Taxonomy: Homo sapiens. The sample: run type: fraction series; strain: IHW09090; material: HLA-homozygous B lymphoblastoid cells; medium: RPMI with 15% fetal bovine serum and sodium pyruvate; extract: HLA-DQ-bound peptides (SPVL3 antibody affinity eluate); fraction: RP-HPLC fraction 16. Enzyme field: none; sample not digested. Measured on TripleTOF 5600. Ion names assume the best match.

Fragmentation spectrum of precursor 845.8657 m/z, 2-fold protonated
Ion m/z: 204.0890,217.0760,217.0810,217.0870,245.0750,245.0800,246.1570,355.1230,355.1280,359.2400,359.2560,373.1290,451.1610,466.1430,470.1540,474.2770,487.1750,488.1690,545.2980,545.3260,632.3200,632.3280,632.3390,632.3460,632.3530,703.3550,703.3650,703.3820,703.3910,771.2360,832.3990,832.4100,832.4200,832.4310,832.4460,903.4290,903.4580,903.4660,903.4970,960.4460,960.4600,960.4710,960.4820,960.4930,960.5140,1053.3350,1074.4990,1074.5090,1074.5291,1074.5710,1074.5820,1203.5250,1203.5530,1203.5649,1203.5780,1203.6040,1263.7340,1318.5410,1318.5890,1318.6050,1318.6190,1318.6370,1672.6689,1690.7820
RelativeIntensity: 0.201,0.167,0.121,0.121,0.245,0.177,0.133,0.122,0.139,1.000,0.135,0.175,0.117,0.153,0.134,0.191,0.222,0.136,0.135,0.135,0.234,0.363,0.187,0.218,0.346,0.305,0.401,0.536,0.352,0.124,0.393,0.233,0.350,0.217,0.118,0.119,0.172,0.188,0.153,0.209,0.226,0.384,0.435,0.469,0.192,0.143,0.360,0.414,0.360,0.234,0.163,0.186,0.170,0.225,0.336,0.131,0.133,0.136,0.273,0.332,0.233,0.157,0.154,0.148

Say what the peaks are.
y2	246.1570
y3	359.2400
y5	545.2980
y6	632.3390
y7	703.3650
y8	832.4200
y9	903.4580
y10	960.4710
y11	1074.5090
y12	1203.5649
y13	1318.5890
b2	245.0750
b3	373.1290
b4	488.1690
b3-H2O	355.1230
b4-H2O	470.1540
b7-NH3	771.2360
a2	217.0810
QDEN internal	487.1750

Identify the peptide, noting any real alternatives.
DEQDENGAEASADLRA
ID confidence: very strong

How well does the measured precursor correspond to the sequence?
With a calculated m/z of 845.8612, the error comes to +5.3 ppm.

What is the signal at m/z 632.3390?
The signal at m/z 632.3390 corresponds to y6, namely the last 6 residues (SADLRA), charge 1+.

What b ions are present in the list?
b2, b3 and b4.

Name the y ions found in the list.
y2, y3, y5, y6, y7, y8, y9, y10, y11, y12 and y13.